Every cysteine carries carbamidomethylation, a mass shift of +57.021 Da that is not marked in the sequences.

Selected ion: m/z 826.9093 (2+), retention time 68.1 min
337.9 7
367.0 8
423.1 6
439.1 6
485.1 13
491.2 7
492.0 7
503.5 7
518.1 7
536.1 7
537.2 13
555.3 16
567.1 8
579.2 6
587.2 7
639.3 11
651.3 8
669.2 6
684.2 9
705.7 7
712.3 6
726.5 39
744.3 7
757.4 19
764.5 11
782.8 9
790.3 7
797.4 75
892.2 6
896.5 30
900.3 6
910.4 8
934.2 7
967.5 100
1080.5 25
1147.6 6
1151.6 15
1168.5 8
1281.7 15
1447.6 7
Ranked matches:
#1 EDQEALAVASHANAAR (0.99)
Modifications: none
Formula: C67H109N23O26
Calculated mass: 1651.7914 Da
Peak annotations: 485.1 is b4-NH3+; 555.3 is b5-H2O+; 639.3 is y6+; 726.5 is y7+; 757.4 is b7+; 797.4 is y8+; 896.5 is y9+; 910.4 is b9-NH3+; 967.5 is y10+; 1080.5 is y11+; 1151.6 is y12+

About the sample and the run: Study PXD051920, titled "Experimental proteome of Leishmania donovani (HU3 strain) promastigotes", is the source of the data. Organism: Leishmania donovani. Sample conditions: strain: HU3; material: promastigote cells; time: mid-logarithmic growth phase; medium: RPMI with 10% fetal bovine serum and hemin. Protease: trypsin. Instrument = LTQ Orbitrap Velos. Fragment tolerance: 0.5 m/z.